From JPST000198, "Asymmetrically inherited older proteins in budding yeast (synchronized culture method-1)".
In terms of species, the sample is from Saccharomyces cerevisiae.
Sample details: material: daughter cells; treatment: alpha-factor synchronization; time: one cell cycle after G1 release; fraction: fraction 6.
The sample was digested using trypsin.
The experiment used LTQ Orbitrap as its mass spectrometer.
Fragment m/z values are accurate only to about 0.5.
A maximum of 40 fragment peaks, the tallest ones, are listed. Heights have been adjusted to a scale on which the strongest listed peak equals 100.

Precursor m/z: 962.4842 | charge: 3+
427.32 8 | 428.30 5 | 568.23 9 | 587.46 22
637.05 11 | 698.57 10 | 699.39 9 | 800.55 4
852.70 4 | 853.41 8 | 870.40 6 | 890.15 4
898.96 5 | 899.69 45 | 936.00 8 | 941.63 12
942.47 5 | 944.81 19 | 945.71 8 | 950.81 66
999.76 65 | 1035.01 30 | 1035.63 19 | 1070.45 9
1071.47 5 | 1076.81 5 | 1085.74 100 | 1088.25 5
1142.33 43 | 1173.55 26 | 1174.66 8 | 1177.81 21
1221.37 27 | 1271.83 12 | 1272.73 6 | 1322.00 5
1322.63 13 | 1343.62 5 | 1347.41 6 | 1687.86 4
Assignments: 1173.55 -> y10; 587.46 -> y10²⁺; 899.69 -> y16²⁺; 999.76 -> y18²⁺; 1035.01 -> y19²⁺; 1085.74 -> y20²⁺; 1142.33 -> y21²⁺; 1177.81 -> y22²⁺; 1271.83 -> y24²⁺; 1322.63 -> y25²⁺; 800.55 -> b8-NH3; 870.40 -> b9-H2O; 941.63 -> b10-H2O; 1070.45 -> b11-H2O; 1347.41 -> b26-H2O²⁺; 637.05 -> y11²⁺ or y17-H2O³⁺; 1221.37 -> y23²⁺ or b24-H2O²⁺; 1174.66 -> y10 13C
Candidate peptides:
1. QNTTSAITAAEPESLVVPIHVQGDHDR, 99%
Modifications: none
Molecular formula: C122H197N37O44
Calculated monoisotopic mass: 2884.4315 Da
Precursor error: -0.3 ppm
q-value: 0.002
Protein: Uncharacterized protein YER034W (YER034W, P40022)
Organism: Saccharomyces cerevisiae
Measured neutral mass: 2884.431 Da
Order taken from the database: Q1-N2, T4-S5, A10-E11, P12-V17, P18-R27